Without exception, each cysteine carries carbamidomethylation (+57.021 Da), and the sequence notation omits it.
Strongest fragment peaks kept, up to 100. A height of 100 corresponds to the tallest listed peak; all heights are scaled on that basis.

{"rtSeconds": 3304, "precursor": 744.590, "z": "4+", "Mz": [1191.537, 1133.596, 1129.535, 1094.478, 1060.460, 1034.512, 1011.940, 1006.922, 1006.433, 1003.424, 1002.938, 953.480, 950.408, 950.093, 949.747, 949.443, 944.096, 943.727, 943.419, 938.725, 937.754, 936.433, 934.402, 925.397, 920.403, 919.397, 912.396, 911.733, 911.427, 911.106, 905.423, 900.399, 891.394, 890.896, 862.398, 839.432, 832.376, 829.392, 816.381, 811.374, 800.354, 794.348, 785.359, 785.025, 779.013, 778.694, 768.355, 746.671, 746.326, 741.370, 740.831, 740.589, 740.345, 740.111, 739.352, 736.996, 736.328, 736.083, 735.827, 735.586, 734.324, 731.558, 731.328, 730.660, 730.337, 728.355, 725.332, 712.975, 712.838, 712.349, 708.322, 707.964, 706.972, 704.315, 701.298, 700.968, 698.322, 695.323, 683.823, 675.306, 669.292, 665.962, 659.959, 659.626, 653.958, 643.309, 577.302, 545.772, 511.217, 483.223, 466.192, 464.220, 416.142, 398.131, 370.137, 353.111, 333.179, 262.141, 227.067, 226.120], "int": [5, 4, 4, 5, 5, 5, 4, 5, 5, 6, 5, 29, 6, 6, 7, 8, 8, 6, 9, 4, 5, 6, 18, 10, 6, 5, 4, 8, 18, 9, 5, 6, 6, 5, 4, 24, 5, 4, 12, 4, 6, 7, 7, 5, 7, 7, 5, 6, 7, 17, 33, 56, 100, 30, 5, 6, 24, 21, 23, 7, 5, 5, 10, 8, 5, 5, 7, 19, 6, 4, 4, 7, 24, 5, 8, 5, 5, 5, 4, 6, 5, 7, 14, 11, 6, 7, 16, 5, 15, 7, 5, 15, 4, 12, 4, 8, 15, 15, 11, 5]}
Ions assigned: 227.067 b2-H2O, 262.141 y2, 333.179 y3, 398.131 b4-H2O, 416.142 b4, 464.220 y4, 511.217 b5-H2O, 545.772 y9 2+, 577.302 y5, 704.315 b12 2+, 712.975 b18 3+, 740.345 p-NH3 4+, 778.694 y19 3+, 800.354 b20 3+, 816.381 y20 3+, 839.432 y7, 890.896 b15-H2O 2+, 891.394 b15-H2O 2+ 13C, 911.106 y23 3+, 934.402 b16-H2O 2+, 943.419 b16 2+, 949.443 y24 3+, 953.480 y8, 1002.938 b17-H2O 2+, 1003.424 b17-NH3 2+, 1006.433 y16 2+, 1011.940 b17 2+, 1060.460 b18-NH3 2+
Call: EDGNILGHKLEYNYNSHNVYIMADK with a calcium ion in place of two protons (+37.947 Da) (unlocalised)
How sure: probable, 90%
Measured neutral mass: 2974.331 Da

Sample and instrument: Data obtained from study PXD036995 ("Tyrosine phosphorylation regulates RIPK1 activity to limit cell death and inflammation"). Material from Homo sapiens was analysed. Sample conditions: strain: HEK293T; material: cells; genotype: overexpression of Flag-tagged human RIPK1; treatment: anti-Flag pull-down of Flag-RIPK1; extract: anti-Flag immunoprecipitate, in-gel tryptic digest. The protein sample was treated with trypsin for digestion. The spectra come from Orbitrap Fusion, and fragmentation was by HCD.